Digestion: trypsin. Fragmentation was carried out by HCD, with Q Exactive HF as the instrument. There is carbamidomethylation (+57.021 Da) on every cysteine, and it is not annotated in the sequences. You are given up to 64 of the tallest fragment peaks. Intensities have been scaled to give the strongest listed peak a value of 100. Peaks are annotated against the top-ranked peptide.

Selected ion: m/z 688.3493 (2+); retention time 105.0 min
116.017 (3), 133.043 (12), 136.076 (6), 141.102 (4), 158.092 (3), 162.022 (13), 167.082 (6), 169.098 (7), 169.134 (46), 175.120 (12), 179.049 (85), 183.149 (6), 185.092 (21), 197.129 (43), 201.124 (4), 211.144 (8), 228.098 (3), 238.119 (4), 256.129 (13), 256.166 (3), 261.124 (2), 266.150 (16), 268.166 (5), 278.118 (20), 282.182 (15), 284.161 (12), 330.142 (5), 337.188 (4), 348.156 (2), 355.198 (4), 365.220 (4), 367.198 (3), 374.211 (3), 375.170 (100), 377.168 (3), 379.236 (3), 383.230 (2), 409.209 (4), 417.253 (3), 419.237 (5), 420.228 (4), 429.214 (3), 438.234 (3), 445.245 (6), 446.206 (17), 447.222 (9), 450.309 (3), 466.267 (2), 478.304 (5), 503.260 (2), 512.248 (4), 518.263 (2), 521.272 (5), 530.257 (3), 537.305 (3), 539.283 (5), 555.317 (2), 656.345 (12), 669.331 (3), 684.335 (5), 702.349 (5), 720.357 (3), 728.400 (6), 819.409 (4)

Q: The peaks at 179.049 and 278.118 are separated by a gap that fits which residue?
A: Measured gap 99.069 versus residue mass 99.068: a match to valine (V).

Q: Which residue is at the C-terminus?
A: C (cysteine).

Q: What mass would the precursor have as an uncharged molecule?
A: A neutral mass of 1374.684 Da follows from (m/z − 1.00728) × 2.

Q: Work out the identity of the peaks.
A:
y1 179.049
y2 278.118
y3 375.170
y4 446.206
y6 656.345
y7 819.409
b7 720.357
b2-H2O 185.092
b3-H2O 256.129
b6-H2O 539.283
b7-H2O 702.349
int. AP-CO 141.102
int. AP 169.098
int. PV-CO 169.134
int. PL-CO 183.149
int. PV 197.129
int. PL 211.144
int. YP 261.124
int. PSV-H2O 266.150
int. APV 268.166
int. PLA 282.182
int. PSV 284.161
int. APSV 355.198
int. YPL 374.211
int. PLAP 379.236
int. YPLA 445.245
int. PSVY 447.222
int. PLAPV 478.304
immonium C(cam) 133.043
immonium Y 136.076

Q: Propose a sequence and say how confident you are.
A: TTAPSVYPLAPVC - 99%

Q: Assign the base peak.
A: That peak, m/z 375.170, is y3: the last 3 residues (PVC), charge 1+.

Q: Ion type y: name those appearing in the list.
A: y1, y2, y3, y4, y6 and y7.

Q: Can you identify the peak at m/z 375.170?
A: It is y3 at m/z 375.170: the last 3 residues (PVC), charge 1+.

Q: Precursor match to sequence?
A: The computed m/z is 688.3499; the error is therefore -0.9 ppm.